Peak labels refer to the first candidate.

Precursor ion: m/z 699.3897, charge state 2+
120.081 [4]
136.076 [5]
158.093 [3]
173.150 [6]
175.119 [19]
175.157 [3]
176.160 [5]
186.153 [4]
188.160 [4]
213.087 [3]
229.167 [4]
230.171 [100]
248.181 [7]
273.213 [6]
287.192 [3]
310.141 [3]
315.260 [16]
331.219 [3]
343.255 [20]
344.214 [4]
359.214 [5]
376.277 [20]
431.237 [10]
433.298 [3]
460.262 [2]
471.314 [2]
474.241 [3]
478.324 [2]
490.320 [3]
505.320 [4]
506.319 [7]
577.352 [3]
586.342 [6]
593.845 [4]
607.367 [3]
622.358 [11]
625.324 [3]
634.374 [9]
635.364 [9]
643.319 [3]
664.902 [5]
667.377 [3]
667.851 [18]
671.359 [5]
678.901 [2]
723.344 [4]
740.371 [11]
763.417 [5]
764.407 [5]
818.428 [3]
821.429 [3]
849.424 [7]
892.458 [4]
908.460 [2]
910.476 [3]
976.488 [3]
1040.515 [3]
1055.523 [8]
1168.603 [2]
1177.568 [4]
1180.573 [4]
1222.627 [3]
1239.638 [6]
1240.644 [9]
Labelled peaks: 376.277 y1 +K(tmt), 490.320 y2 +N, 577.352 y3 +S, 634.374 y4 +G, 763.417 y5 +E, 892.458 y6 +E, 1055.523 y7 +Y, 343.255 b1 +(tmt)-L, 506.319 b2 +Y, 635.364 b3 +E, 764.407 b4 +E, 821.429 b5 +G, 908.460 b6 +S, 315.260 a1, 478.324 a2, 607.367 a3, 136.076 imm Y, 230.171 tag ion
Best hit: (tmt)-LYEEGSNK(tmt)
Match confidence: 99%
Alternatives: none in contention
Error: +3.2 ppm
Share of listed intensity explained: 49%
Bond coverage: 7 of 7
From protein: Proteasome subunit alpha type-3 (Psma3, O70435)
Organism: Mus musculus
Precursor neutral mass: 1396.765 Da

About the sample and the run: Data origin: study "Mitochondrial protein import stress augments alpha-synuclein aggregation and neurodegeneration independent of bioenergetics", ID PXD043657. Origin (species): Mus musculus. Experimental condition: material: spinal cord, Triton X-100 insoluble fraction; extract: 0.5% Triton X-100 insoluble fraction. Digestion was done with trypsin. The instrument used was Orbitrap Fusion Lumos.